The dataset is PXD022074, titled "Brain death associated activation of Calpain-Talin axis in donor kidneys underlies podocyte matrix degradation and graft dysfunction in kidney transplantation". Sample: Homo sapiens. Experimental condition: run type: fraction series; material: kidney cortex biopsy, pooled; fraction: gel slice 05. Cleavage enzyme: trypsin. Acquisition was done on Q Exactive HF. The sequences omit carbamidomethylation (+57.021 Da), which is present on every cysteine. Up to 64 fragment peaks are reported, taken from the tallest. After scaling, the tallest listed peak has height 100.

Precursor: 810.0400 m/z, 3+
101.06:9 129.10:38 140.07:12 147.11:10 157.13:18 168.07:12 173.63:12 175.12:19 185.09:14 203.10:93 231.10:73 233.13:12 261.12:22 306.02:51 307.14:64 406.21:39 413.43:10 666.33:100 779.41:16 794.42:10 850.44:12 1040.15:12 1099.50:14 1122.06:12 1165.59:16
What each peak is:
- 147.11: y1
- 307.14: y2
- 406.21: y3
- 666.33: y5
- 779.41: y6
- 850.44: y7
- 1099.50: y19++
- 231.10: b2
- 129.10: y1-H2O
- 203.10: a2
- 233.13: int PY-CO
- 261.12: int PY
Call: TESSGGWQNRDCSIALPYVCK
Probability: 90%
Molecular formula: C102H158N30O35S2 | Calculated mass: 2427.0947 Da | Cleavages seen: 7 of 20 | Taxon: Homo sapiens | Stretches of unproven order: T1-E2, S3-I14, P17-Y18